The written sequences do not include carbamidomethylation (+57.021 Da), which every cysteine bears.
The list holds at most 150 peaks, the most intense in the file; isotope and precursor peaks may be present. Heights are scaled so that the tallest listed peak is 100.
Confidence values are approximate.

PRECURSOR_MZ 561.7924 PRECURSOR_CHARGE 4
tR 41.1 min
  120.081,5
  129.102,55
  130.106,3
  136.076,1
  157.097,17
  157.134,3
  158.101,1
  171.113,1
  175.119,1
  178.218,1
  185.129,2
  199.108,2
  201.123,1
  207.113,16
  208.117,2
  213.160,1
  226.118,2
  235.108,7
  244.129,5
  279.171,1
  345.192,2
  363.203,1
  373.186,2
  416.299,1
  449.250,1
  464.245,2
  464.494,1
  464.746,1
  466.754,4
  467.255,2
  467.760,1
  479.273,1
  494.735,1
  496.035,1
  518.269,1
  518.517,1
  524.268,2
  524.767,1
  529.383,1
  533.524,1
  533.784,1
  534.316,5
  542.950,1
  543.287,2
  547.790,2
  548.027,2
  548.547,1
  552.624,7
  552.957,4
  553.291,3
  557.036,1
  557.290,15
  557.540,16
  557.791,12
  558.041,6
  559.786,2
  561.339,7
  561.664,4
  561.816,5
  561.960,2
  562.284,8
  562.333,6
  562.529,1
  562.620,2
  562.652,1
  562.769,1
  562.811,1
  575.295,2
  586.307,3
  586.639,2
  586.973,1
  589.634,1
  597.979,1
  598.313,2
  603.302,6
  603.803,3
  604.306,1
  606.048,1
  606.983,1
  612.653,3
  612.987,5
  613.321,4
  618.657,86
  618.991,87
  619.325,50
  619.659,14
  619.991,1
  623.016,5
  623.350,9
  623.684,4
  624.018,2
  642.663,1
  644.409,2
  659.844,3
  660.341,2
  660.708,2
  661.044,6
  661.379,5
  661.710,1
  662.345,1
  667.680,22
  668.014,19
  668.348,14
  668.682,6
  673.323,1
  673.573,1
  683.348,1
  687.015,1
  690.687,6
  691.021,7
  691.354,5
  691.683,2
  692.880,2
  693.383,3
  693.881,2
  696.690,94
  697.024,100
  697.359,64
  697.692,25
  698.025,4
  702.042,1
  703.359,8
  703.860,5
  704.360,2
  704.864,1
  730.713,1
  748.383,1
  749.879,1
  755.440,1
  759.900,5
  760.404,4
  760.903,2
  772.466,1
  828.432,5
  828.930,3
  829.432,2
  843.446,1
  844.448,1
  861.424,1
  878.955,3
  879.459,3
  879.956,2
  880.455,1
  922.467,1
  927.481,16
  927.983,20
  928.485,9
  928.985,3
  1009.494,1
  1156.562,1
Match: GVSFPTHLSISADCQDLLKR
Est. probability: 0.99
Mods: only the fixed ones
Calculated monoisotopic mass: 2243.1369 Da
Precursor error: +1.6 ppm
Explained intensity: 85%
Backbone bonds with an ion: 17 of 19
Annotated peaks: 120.08 is imm(F) | 129.10 is a2 | 130.11 is a2 M+1 | 157.10 is b2 | 158.10 is b2 M+1 | 171.11 is int(PT-CO) | 175.12 is y1 | 199.11 is int(PT) | 201.12 is int(LS) | 207.11 is int(SF-CO) | 208.12 is int(SF-CO) M+1 | 226.12 is b3-H2O | 235.11 is int(SF) | 244.13 is b3 | 373.19 is b4-H2O | 416.30 is y3 | 449.25 is int(PTHL) | 466.75 is y7²⁺ | 467.26 is y7²⁺ M+1 | 467.76 is y7²⁺ M+2 | 524.27 is y8²⁺ | 524.77 is y8²⁺ M+1 | 529.38 is y4 | 552.62 is y14³⁺ | 552.96 is y14³⁺ M+1 | 553.29 is y14³⁺ M+2 | 557.29 is p-H2O⁴⁺ | 557.54 is p-NH3⁴⁺ | 557.79 is p-NH3⁴⁺ M+1 | 558.04 is p-NH3⁴⁺ M+2 | 559.79 is y9²⁺ | 586.31 is y15³⁺ | 586.64 is y15³⁺ M+1 | 586.97 is y15³⁺ M+2 | 603.30 is y10²⁺ | 603.80 is y10²⁺ M+1 | 604.31 is y10²⁺ M+2 | 618.66 is y16³⁺ | 618.99 is y16³⁺ M+1 | 619.33 is y16³⁺ M+2 | 619.66 is y16³⁺ M+3 | 644.41 is y5 | 659.84 is y11²⁺ | 660.34 is y11²⁺ M+1 | 667.68 is y17³⁺ | 668.01 is y17³⁺ M+1 | 668.35 is y17³⁺ M+2 | 668.68 is y17³⁺ M+3 | 690.69 is b19³⁺ | 691.02 is b19³⁺ M+1 | 691.35 is b19³⁺ M+2 | 691.68 is b19³⁺ M+3 | 696.69 is y18³⁺ | 697.02 is y18³⁺ M+1 | 697.36 is y18³⁺ M+2 | 697.69 is y18³⁺ M+3 | 703.36 is y12²⁺ | 703.86 is y12²⁺ M+1 | 704.36 is y12²⁺ M+2 | 704.86 is y12²⁺ M+3 | 755.44 is y6-NH3 | 759.90 is y13²⁺ | 760.40 is y13²⁺ M+1 | 760.90 is y13²⁺ M+2 | 772.47 is y6 | 828.43 is y14²⁺ | 828.93 is y14²⁺ M+1 | 829.43 is y14²⁺ M+2 | 878.96 is y15²⁺ | 879.46 is y15²⁺ M+1 | 879.96 is y15²⁺ M+2 | 880.46 is y15²⁺ M+3 | 927.48 is y16²⁺ | 927.98 is y16²⁺ M+1 | 928.49 is y16²⁺ M+2 | 928.99 is y16²⁺ M+3

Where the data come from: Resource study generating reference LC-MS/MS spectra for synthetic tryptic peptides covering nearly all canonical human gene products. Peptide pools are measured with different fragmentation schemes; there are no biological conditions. Experimental condition: run type: standard. The technique used to fragment the peptides was HCD. The peptides are synthetic standards.